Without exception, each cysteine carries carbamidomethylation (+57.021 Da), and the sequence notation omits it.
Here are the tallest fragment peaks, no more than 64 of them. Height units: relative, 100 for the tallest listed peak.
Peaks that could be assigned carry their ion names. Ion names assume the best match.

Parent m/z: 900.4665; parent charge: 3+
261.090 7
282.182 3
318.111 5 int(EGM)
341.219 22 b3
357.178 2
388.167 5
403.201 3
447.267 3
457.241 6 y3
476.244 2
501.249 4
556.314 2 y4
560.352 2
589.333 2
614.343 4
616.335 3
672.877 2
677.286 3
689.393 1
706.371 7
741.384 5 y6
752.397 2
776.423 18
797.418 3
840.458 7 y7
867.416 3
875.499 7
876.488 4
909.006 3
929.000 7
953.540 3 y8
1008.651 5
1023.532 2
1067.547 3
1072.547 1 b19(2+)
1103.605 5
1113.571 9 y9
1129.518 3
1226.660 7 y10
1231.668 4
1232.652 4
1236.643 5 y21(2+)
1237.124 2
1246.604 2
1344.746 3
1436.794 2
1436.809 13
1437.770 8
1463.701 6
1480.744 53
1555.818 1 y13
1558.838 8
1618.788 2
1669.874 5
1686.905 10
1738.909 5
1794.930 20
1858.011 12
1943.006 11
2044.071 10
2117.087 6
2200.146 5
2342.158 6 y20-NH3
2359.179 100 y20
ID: NLIPEGMFNKDTILCLVNAVYFK
Reliability: 90%
Chemical formula: C124H195N29O34S2
Calculated monoisotopic mass: 2698.3863 Da
Precursor error: -3.2 ppm
Organism: Nematostella vectensis

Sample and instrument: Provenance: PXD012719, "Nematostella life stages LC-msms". Taxonomy: Nematostella vectensis. Proteins were digested with trypsin. Mass spectrometer used: Q Exactive. Fragment peaks have been charge-reduced to 1+ wherever their charge could be determined.